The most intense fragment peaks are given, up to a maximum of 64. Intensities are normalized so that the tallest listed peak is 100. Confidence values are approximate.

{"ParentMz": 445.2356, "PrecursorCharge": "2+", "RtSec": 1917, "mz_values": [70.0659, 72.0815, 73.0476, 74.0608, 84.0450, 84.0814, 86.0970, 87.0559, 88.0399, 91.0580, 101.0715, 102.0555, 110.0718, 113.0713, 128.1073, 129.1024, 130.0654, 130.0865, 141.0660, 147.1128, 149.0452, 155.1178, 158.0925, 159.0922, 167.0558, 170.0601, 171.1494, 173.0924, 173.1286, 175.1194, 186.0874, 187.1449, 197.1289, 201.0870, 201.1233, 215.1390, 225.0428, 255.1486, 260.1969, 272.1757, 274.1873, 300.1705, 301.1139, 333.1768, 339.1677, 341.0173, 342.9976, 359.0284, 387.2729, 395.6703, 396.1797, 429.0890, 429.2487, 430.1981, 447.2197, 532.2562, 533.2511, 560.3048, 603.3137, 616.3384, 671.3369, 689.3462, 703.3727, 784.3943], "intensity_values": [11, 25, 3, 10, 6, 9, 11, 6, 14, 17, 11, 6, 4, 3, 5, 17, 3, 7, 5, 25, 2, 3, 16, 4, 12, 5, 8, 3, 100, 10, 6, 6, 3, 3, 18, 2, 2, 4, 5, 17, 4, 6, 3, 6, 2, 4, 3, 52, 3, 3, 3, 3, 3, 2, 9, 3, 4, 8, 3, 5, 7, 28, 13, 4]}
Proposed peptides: {"TVEINGEK": 0.99}
Modified residues: none; Matched intensity: 50%; Bonds covered: 5 of 7; Precursor neutral mass: 888.457 Da; Stretches of unproven order: T1-V2, G6-E7
Peak annotations: {"72.0815": "imm(V)", "74.0608": "a1", "84.0450": "imm(E-H2O)", "84.0814": "imm(K-NH3)", "86.0970": "imm(L/I)", "87.0559": "imm(N)", "102.0555": "imm(E)", "129.1024": "y1-H2O", "130.0865": "y1-NH3", "147.1128": "y1", "173.1286": "a2", "201.1233": "b2", "301.1139": "int(NGE)", "333.1768": "y3", "430.1981": "y4-NH3", "447.2197": "y4", "560.3048": "y5", "671.3369": "y6-H2O", "689.3462": "y6"}

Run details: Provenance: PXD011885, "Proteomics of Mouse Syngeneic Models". The material is from Mus musculus. Experimental condition: strain: LLCsr; tumor type: lung cancer; extract: membrane-enriched fraction. Enzyme used for proteolysis: trypsin. Tandem mass spectra were obtained on Q Exactive by means of HCD fragmentation.